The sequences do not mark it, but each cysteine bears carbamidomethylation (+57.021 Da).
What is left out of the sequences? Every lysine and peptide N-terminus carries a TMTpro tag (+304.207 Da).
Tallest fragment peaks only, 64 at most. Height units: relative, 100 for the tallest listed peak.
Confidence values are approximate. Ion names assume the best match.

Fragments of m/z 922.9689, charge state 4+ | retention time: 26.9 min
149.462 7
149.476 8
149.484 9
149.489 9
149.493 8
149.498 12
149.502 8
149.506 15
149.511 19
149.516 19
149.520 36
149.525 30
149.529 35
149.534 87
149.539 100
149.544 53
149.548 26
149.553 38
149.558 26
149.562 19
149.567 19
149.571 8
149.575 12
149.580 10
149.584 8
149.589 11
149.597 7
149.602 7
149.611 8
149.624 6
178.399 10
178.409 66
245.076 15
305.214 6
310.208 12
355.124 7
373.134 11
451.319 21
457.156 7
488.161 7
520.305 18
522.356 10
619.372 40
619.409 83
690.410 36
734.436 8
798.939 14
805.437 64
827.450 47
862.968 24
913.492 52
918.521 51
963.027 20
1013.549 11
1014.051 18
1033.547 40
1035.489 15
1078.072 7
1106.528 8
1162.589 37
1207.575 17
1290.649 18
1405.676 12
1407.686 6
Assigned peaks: y1 +K 451.32, y2 +A 522.36, y3 +P 619.41, y3²⁺ 310.21, y4 +D 734.44, y9²⁺ 798.94, y10²⁺ +G 827.45, y11²⁺ +A 862.97, y12²⁺ +T 913.49, y13²⁺ +V 963.03, y14²⁺ +T 1013.55, y15²⁺ +E 1078.07, b3 +GGT 520.31, b4 +V 619.37, b5 +A 690.41, b6 +D 805.44, b7 +L 918.52, b8 +D 1033.55, b9 +E 1162.59, b10 +Q 1290.65, b11 +D 1405.68, int DE 245.08, int DEQ-H2O 355.12, int DEQ 373.13, int DEDP 457.16, int DEQD 488.16, whole tag 305.21, y14²⁺+i 1014.05
Candidate sequences:
#1 GGTVADLDEQDEETVTAGGKEDEDPAK (99%)
Modified residues: only the fixed ones; Monoisotopic mass: 3687.8421 Da; Mass error: +1.2 ppm; Share of listed intensity explained: 47%; Precursor neutral mass: 3687.846 Da; Residues the ladder does not order: G1-T3, G19-E23

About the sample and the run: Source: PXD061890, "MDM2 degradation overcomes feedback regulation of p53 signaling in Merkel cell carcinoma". The sample under study is from Homo sapiens. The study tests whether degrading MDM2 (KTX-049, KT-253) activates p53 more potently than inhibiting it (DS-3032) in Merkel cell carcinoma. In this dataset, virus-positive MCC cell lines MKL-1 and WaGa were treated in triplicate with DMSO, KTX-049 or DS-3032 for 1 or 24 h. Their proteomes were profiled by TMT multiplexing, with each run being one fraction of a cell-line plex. Peptides were produced with trypsin as the protease. Measured on Orbitrap Fusion Lumos (HCD).